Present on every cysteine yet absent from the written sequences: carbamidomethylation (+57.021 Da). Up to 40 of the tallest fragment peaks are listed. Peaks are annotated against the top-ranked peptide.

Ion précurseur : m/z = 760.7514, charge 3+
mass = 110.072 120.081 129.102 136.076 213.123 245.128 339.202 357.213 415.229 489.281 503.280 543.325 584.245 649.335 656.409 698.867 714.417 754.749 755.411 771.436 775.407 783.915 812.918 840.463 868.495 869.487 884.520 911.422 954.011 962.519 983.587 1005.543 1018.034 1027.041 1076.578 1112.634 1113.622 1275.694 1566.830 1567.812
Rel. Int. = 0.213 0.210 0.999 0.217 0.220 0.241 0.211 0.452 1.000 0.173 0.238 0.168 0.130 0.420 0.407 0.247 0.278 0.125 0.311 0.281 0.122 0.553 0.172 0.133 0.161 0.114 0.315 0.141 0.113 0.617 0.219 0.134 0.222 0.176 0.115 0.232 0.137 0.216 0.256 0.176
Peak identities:
y4: 415.229
y5: 543.325
y6: 656.409
y7: 771.436
y8: 884.520
y9: 983.587
y10: 1112.634
y11: 1275.694
y14: 1566.830
y14^2: 783.915
y15^2: 840.463
y17^2: 962.519
y18^2: 1027.041
y19^2: 1076.578
b3: 357.213
b6: 714.417
b8: 868.495
b9: 1005.543
b9^2: 503.280
b11^2: 649.335
b12^2: 698.867
b13^2: 755.411
b14^2: 812.918
y1-H2O: 129.102
y14-NH3^2: 775.407
y17-NH3^2: 954.011
y18-H2O^2: 1018.034
b3-H2O: 339.202
prec-H2O^3: 754.749
internal PF: 245.128
internal PGHYE: 584.245
immonium H: 110.072
immonium F: 120.081
immonium Y: 136.076
Sequence: KVEPFLPGHYEVLDLKPNGK
Assignment confidence: 99%
Other contenders: n/a
Modified residues: none
Elemental formula: C107H166N26O29
Neutral mass: 2279.232 Da

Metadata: Source organism: Homo sapiens. Fragmentation by HCD.